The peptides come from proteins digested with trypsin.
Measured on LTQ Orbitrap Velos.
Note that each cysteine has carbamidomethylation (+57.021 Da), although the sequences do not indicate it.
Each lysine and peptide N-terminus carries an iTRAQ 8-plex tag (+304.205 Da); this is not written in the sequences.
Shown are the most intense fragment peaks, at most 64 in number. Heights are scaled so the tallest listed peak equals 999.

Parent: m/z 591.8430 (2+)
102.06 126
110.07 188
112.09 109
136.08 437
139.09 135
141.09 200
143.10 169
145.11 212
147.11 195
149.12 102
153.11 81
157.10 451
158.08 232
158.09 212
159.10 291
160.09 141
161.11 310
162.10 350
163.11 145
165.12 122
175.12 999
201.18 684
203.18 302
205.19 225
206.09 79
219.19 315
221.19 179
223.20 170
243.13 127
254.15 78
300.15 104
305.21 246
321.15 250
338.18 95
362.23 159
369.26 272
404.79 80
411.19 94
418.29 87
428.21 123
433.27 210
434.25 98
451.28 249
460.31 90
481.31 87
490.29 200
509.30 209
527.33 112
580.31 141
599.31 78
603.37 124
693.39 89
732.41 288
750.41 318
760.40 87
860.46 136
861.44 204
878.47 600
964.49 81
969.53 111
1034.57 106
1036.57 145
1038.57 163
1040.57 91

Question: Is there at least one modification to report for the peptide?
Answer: The answer is no.

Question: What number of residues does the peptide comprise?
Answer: Number of residues: 7.

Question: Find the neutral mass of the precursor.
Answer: The m/z less the proton mass (1.00728), all multiplied by 2, is 1181.671 Da.

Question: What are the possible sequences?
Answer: QGIEIYR
Assignment confidence: very strong

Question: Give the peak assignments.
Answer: Imm-E (102.06); Imm-R-NH3 (112.09); Imm-Y (136.08); y(1)-NH3+ (158.09); y(1)+ (175.12); internal GIE (300.15); y(2)-NH3+ (321.15); y(2)+ (338.18); b(1)+ (433.27); b(2)+ (490.29); y(4)+ (580.31); b(3)+ (603.37); y(5)+ (693.39); b(4)+ (732.41); y(6)+ (750.41)

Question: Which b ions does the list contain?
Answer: b1, b2, b3 and b4.

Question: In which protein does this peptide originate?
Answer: Glutathione reductase (Gsr_2, B7FZC3), residues 235 to 241.

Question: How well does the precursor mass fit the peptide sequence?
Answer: We calculate m/z 591.8428, so the error is +0.3 ppm.